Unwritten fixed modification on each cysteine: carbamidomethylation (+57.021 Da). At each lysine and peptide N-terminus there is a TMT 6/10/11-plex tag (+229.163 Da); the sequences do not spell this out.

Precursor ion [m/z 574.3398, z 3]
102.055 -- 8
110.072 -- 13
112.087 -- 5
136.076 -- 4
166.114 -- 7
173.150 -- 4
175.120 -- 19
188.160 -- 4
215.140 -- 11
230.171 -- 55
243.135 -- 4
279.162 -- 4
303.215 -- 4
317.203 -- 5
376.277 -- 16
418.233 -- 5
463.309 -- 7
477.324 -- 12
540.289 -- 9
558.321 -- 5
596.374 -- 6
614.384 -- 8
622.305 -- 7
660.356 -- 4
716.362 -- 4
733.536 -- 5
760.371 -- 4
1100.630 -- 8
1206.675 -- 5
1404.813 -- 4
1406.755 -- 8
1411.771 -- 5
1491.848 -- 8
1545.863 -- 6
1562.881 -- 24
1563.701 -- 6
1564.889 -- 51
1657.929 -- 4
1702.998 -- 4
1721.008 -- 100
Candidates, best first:
- SAGEGEVEKK | 90%
Elemental formula: C66[13C]12H132N15[15N]3O24
Calculated mass: 1719.9975 Da
Cleavages seen: 4 of 9
Taxon: Homo sapiens
Fragment ions: y1 376.277, y2 733.536, y9 1404.813, b1 317.203, b6 760.371, parent 1721.008, immonium E 102.055, cleaved tag 230.171

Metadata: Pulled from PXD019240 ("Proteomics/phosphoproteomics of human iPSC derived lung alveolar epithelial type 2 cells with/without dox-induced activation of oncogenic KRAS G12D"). Taxon: Homo sapiens. The sample: strain: iPSC line with NKX2-1 GFP and SFTPC tdTomato reporters; material: iPSC-derived alveolar epithelial type 2 cells; genotype: doxycycline-inducible KRAS G12D in AAVS1; extract: whole proteome; tmt mix: doxycycline vs vehicle. Protease: trypsin. Tandem mass spectra were obtained on Q Exactive HF-X. Fragments with a clear isotope pattern were recalculated as singly charged ions.